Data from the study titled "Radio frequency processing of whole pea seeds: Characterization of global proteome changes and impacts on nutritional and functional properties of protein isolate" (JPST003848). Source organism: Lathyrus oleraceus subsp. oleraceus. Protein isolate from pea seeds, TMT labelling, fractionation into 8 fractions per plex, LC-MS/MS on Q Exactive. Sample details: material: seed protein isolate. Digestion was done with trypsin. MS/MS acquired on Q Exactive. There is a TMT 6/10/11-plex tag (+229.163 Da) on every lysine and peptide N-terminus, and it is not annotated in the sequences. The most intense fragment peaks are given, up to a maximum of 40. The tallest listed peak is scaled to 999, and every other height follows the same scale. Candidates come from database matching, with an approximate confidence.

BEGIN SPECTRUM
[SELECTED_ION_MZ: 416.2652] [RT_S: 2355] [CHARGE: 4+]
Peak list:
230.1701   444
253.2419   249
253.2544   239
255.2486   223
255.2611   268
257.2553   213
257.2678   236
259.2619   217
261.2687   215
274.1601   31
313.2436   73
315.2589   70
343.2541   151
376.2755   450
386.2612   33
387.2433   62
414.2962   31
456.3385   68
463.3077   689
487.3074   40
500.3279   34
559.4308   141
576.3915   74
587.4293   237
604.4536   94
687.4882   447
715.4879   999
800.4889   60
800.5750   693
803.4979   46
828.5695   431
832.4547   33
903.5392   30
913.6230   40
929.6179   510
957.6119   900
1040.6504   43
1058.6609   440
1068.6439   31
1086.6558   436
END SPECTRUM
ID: KQIEELSK (confidence 0.99)
Mods: only the fixed ones; Chemical formula: C66[13C]12H135N14[15N]3O21; Precursor error: -0.9 ppm; Matched intensity: 71%; Bond coverage: 7 of 7; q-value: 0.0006; Observed mass: 1661.032 Da
Peak identities:
| m/z | ion |
|---|---|
| 376.2755 | y1 |
| 463.3077 | y2 |
| 576.3915 | y3 |
| 587.4293 | b1 |
| 715.4879 | b2 |
| 828.5695 | b3 |
| 957.6119 | b4 |
| 1086.6558 | b5 |
| 1068.6439 | b5-18 |
| 559.4308 | a1 |
| 687.4882 | a2 |
| 800.5750 | a3 |
| 929.6179 | a4 |
| 1058.6609 | a5 |
| 230.1701 | intact tag |